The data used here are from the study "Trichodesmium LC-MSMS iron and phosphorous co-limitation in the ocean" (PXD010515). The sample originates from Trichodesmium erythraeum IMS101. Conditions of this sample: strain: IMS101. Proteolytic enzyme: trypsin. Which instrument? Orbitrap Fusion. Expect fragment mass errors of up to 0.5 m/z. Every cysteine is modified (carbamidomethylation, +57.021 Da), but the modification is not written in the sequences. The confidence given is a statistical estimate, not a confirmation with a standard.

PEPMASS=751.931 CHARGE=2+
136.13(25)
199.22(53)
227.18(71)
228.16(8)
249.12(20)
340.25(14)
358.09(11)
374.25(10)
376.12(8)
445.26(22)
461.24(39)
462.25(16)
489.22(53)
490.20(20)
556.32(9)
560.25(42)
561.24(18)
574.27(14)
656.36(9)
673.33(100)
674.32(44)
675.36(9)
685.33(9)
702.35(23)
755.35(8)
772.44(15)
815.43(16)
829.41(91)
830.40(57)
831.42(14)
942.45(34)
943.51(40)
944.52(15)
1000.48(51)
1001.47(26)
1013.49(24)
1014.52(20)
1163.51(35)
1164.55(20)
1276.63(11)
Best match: LLLYGGAIQEAGAVK
Confidence: 0.99
Could also be: none found
Explained intensity: 47% | Protein: Peptide chain release factor 3 (prfC, Q110K2) | Neutral mass: 1501.847 Da
What each peak is: 227.18 b2+, 199.22 a2+, 1000.48 y11+, 560.25 b5+, 943.51 y10+, 1163.51 y12+, 1001.47 y11+ M+1, 136.13 Y immonium, 702.35 y7+, 445.26 y5+, 1164.55 y12+ M+1, 561.24 b5+ M+1, 815.43 y8+, 944.52 y10+ M+1, 574.27 y6+, 340.25 b3+, 1276.63 y13+, 374.25 y4+, 685.33 y7-NH3+, 556.32 y6-H2O+